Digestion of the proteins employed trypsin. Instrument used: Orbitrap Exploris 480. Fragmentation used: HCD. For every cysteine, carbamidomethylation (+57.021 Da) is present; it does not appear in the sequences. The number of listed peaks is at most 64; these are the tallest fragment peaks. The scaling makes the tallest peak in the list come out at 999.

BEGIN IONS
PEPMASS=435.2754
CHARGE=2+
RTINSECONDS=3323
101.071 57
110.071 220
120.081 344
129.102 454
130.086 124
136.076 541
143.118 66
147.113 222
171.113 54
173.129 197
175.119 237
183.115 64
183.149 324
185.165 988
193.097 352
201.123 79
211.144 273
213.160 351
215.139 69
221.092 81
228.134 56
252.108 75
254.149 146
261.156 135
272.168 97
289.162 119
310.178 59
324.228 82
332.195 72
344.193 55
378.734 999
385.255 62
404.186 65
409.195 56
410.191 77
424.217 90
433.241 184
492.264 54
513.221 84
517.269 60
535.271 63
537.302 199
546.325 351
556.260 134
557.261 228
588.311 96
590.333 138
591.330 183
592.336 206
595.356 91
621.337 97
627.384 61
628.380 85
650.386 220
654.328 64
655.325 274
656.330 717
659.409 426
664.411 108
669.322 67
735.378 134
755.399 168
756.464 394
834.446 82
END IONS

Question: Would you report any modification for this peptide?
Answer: No modification to report.

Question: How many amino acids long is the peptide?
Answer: The peptide has 8 residues.

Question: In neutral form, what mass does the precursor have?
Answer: 868.536 Da [(m/z − 1.00728) × 2].

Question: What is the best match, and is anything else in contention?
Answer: LPLLTGQK, near certain, 99%

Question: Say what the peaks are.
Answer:
378.73,y7++
129.10,y1-H2O+
659.41,y6+
756.46,y7+
546.33,y5+
183.15,a2+
211.14,b2+
147.11,y1+
433.24,y4+
130.09,y1-NH3+
324.23,b3+
332.20,y3+
101.07,imm. Q
Another precursor seems to contribute: LNDKVFALDNR, charge 3, m/z 435.57; its peaks: y1+ 175.12, b2+ 228.13, y2+ 289.16, y3+ 404.19, y4+ 517.27, y5+ 588.31, y6+ 735.38, y7+ 834.45